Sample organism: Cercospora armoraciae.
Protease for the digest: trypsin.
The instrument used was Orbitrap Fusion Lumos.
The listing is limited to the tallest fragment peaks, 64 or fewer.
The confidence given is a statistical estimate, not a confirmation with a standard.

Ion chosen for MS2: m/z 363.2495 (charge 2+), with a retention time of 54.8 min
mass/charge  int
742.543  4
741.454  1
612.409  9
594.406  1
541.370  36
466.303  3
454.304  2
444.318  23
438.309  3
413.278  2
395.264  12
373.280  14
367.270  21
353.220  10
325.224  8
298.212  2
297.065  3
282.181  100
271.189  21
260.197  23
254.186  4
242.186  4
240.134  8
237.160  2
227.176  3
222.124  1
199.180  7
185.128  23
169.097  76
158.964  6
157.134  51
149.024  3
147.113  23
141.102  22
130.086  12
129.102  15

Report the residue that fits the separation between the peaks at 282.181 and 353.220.
It works out to 71.039, which fits alanine (A) (residue mass 71.037).

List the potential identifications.
IAPALIK
Confidence: 0.99

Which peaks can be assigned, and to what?
129.10 y1-H2O; 130.09 y1-NH3; 141.10 int AP-CO; 147.11 y1; 157.13 a2; 169.10 int AP; 185.13 b2; 199.18 int LI-CO; 227.18 int LI; 240.13 int APA; 242.19 y2-H2O; 254.19 a3; 260.20 y2; 271.19 y5++; 282.18 b3; 298.21 int ALI; 325.22 a4; 353.22 b4; 373.28 y3; 395.26 int PALI; 438.31 a5; 444.32 y4; 466.30 b5; 541.37 y5; 612.41 y6